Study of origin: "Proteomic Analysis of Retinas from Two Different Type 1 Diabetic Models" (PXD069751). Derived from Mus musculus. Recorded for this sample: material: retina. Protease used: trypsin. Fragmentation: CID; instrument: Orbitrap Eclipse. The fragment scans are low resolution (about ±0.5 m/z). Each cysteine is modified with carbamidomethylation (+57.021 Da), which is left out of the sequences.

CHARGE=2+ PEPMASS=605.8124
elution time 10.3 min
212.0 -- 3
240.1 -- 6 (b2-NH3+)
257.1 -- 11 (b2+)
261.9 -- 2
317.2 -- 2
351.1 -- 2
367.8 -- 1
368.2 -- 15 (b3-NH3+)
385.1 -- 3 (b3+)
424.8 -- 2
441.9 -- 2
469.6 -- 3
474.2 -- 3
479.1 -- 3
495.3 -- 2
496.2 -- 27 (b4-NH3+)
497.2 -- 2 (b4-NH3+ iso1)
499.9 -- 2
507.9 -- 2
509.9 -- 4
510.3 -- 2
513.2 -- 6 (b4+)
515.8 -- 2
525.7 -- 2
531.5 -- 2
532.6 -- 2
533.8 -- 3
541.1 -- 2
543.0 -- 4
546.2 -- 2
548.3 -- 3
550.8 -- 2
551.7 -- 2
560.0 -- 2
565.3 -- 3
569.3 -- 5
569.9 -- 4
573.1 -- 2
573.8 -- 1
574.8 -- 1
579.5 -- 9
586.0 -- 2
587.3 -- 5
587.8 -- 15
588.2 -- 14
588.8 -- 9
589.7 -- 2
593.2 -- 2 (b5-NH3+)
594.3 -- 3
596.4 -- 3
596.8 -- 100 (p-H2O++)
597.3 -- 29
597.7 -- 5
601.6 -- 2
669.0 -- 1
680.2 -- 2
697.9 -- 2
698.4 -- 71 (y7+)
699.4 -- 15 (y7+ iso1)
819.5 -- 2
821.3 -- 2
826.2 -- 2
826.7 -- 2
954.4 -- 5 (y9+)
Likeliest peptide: QQQQPPGAQTK (90%)
Backbone bonds with an ion: 3 of 10; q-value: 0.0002; Protein: Cone-rod homeobox protein (Crx, O54751); Protein positions: 103-113; Protein's organism: Mus musculus; Observed mass: 1209.610 Da; Order taken from the database: P5-K11